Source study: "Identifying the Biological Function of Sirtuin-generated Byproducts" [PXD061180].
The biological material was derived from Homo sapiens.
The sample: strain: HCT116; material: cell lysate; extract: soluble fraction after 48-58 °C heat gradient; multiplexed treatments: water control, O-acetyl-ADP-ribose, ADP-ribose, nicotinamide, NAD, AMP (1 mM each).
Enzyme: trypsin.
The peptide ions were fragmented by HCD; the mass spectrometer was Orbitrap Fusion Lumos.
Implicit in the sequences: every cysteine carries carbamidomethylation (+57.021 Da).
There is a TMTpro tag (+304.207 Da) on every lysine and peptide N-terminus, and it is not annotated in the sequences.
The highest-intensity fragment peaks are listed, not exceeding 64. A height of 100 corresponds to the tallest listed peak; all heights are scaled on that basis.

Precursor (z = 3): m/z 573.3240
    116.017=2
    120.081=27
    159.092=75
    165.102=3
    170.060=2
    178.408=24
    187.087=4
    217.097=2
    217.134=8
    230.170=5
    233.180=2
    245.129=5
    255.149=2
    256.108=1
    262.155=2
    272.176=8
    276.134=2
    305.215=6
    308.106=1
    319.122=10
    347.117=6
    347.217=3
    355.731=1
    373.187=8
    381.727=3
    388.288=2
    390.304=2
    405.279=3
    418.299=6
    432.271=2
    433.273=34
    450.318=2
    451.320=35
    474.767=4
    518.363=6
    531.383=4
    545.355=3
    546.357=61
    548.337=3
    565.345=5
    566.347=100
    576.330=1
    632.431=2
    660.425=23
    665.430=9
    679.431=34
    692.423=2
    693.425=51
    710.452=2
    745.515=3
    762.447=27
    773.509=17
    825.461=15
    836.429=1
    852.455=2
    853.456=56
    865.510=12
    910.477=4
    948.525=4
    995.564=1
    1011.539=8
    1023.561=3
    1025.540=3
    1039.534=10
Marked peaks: y1 (451.320), y2 (566.347), y3 (679.431), y4 (865.510), y5 (1025.540), b1 (433.273), b2 (546.357), b3 (693.425), b4 (853.456), b5 (1039.534), y2-18 (548.337), b4-17 (836.429), a1 (405.279), a2 (518.363), a3 (665.430), a4 (825.461), a5 (1011.539), FC internal (308.106), CW-28 internal (319.122), CW internal (347.117), Imm-F (120.081), Imm-W (159.092), intact tag (305.215)
Call: QLFCWIDK
Assignment confidence: leaning, 80%
Runners-up: QLFCWLDK (doubtful, 15%)
I/L variants: identical fragment masses.